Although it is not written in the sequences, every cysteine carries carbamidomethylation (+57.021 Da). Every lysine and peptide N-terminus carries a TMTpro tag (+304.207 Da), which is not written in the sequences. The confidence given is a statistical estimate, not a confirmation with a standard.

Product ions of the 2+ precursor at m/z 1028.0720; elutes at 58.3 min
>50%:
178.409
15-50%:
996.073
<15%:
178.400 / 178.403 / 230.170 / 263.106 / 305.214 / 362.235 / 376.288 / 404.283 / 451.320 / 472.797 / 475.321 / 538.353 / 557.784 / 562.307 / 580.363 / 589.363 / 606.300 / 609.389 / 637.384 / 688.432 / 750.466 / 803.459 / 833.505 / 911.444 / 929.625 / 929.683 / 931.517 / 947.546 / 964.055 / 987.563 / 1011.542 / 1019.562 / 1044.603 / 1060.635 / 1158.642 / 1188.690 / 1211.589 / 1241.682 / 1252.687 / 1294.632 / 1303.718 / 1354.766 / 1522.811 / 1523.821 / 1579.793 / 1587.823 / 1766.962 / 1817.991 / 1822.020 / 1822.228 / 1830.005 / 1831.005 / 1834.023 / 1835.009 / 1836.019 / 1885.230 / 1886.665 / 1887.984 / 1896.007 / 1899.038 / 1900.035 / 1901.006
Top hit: GLNVDQLNM[Oxidation]LGEK
Match probability: 99%
PTMs: oxidation on M9
Monoisotopic mass: 2054.1327 Da
Error: -1.6 ppm
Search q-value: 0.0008
Protein match: Signal transducer and activator of transcription 1-alpha/beta (STAT1, P42224)
Location: 513-525
Species: Homo sapiens
Peaks accounted for:
intact tag	305.214
b1+	362.235
y1+	451.320
b2+	475.321
y2+	580.363
b3+	589.363
y3+	637.384
b4+	688.432
y4+	750.466
b5+	803.459
y5-CH4SO+	833.505
b6+	931.517
y6-CH4SO+	947.546
prec-CH4SO++	996.073
y6+	1011.542
prec-NH3++	1019.562
b7+	1044.603
y7-CH4SO+	1060.635
b8+	1158.642
y8-CH4SO+	1188.690
b9-CH4SO+	1241.682
y8+	1252.687
y9-CH4SO+	1303.718
b10-CH4SO+	1354.766

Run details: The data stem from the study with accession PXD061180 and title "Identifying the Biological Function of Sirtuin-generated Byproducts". Sample source (organism): Homo sapiens. Sample conditions: strain: HCT116; material: cell lysate; extract: soluble fraction after 48-58 °C heat gradient; multiplexed treatments: water control, O-acetyl-ADP-ribose, ADP-ribose, nicotinamide, NAD, AMP (1 mM each). The digestion used trypsin. The spectra come from Orbitrap Fusion Lumos, and fragmentation was by HCD.